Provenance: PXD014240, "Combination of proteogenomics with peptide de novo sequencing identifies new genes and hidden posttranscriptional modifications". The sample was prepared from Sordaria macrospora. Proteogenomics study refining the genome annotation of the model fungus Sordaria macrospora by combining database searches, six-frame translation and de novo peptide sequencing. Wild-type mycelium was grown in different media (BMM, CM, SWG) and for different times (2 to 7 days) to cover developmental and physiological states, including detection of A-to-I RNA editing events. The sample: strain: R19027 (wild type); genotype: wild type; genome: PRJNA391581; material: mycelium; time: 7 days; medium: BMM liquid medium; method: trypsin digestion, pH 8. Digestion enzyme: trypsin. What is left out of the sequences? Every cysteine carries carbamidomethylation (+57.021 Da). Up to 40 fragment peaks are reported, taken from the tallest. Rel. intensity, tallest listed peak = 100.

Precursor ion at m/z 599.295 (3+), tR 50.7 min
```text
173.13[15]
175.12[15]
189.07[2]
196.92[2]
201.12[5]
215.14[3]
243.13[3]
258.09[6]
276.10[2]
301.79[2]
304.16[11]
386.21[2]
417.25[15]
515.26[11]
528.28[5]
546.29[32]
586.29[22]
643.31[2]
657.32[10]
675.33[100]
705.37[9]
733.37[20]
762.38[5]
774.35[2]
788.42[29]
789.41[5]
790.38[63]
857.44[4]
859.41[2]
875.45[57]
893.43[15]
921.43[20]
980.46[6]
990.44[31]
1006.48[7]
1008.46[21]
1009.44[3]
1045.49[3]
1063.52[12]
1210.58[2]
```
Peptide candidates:
  TRQEAFGMSIEELER, secure, 99%
PTMs: none
Molecular formula: C75H122N22O27S
Monoisotopic mass: 1794.8570 Da
Matched intensity: 94%
Source protein: GST N-terminal domain-containing protein (SMACR_00542, A0A8S9A122)
Protein positions: 151-165
Organism: Sordaria macrospora
Order taken from the database: T1-Q3
Fragment ions: 173.13 internal SI-CO, 175.12 y1+, 189.07 internal GM, 201.12 internal SI, 215.14 internal IE-CO, 243.13 internal IE, 258.09 internal GMS-H2O, 276.10 internal GMS, 304.16 y2+, 386.21 b3+, 417.25 y3+, 515.26 b4+, 528.28 y4-H2O+, 546.29 y4+, 586.29 b5+, 657.32 y5-H2O+, 675.33 y5+, 705.37 a6+, 733.37 b6+, 788.42 y6+, 790.38 b7+, 857.44 y7-H2O+, 875.45 y7+, 893.43 a8+, 921.43 b8+, 990.44 b9-H2O+, 1008.46 b9+, 1045.49 y9-H2O+, 1063.52 y9+, 1210.58 y10+